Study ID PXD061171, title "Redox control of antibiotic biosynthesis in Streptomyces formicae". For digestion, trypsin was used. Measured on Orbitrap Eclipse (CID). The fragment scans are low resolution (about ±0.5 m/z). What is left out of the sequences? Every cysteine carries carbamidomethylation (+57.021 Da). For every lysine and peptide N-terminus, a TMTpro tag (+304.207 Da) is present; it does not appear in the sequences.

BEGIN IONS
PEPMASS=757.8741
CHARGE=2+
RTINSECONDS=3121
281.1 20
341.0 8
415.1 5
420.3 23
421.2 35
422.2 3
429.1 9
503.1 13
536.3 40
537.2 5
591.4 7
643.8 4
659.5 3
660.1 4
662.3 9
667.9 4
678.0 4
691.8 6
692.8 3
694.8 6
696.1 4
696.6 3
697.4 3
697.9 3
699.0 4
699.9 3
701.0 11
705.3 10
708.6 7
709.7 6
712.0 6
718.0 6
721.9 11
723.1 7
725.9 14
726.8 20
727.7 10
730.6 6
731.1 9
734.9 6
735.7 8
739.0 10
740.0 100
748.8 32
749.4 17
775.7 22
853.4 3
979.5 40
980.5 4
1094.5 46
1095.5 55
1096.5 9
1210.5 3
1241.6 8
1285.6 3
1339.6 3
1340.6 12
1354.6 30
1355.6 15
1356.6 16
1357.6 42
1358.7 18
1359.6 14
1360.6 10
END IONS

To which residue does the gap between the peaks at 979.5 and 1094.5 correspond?
Delta = 115.0; match: aspartate (D) (residue mass 115.0).

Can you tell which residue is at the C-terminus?
The residue is arginine (R).

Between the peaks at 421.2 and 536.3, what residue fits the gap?
The residue mass of aspartate (D) is 115.0, which matches the gap of 115.1.

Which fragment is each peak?
mz,ion
1095.5,y10+
1094.5,b8+
979.5,b7+
536.3,y4+
421.2,y3+
748.8,parent-H2O++
420.3,b1+
1340.6,b10+
662.3,b4+
1096.5,y10+ iso1
1241.6,b9+
591.4,b3+
537.2,y4+ iso1
980.5,b7+ iso1
422.2,y3+ iso1
853.4,y7+

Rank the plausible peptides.
DGNATTDDFVR (prob. 0.99)

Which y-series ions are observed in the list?
y3, y4, y7 and y10.